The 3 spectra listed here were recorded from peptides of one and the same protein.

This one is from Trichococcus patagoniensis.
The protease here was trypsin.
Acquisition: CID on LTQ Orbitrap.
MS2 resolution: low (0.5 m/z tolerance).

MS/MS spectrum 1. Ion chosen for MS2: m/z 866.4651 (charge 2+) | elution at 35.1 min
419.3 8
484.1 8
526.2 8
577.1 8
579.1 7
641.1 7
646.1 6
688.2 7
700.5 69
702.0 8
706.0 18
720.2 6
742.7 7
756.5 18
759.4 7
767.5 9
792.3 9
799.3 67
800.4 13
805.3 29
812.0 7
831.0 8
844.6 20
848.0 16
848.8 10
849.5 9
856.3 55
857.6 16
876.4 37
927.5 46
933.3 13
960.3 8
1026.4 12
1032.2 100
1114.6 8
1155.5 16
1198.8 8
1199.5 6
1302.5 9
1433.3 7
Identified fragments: 700.5 y6, 799.3 y7, 856.3 y8, 927.5 y9, 1026.4 y10, 1155.5 y11, 1302.5 y12, 577.1 b5, 706.0 b6, 805.3 b7, 876.4 b8, 933.3 b9, 688.2 b6-18, 857.6 parent-18^2, 800.4 y7 isotope
Best hit: GKIMFEVAGVPEEVAR (99%)

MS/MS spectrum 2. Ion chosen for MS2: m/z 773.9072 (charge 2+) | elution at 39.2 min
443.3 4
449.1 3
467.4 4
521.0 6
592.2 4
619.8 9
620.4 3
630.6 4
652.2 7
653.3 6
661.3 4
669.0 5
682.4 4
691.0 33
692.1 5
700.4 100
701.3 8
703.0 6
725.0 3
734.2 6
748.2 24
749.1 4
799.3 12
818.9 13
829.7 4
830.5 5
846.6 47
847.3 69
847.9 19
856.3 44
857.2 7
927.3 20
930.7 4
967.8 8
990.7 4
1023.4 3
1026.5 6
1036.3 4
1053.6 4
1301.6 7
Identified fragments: 700.4 y6, 799.3 y7, 856.3 y8, 927.3 y9, 1026.5 y10, 521.0 b4, 620.4 b5, 691.0 b6, 748.2 b7, 847.3 b8, 1301.6 b12, 592.2 a5, 692.1 b6 isotope, 701.3 y6 isotope, 749.1 b7 isotope, 857.2 y8 isotope
Best hit: IMFEVAGVPEEVAR (99%)

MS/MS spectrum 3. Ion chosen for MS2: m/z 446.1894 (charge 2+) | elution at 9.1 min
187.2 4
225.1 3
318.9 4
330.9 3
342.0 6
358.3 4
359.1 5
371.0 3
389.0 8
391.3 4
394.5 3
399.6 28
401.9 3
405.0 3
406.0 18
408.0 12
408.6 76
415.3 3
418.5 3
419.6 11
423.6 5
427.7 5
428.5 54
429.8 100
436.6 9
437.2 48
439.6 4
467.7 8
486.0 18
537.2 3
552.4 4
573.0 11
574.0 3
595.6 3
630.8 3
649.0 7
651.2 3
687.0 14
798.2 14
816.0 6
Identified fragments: 318.9 y3, 406.0 y4, 649.0 y7, 486.0 b5, 573.0 b6, 687.0 b7, 816.0 b8, 389.0 y4-17, 225.1 b2-18, 798.2 b8-18, 437.2 parent-18^2
Best hit: EIGGESNEG (99%)

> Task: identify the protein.
Large ribosomal subunit protein uL16 (rplP, A0A2T5IP78).

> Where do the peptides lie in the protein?
GKIMFEVAGVPEEVAR (100-115), IMFEVAGVPEEVAR (102-115), EIGGESNEG (136-144).

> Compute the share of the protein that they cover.
Coverage = 25/144 residues = 17%.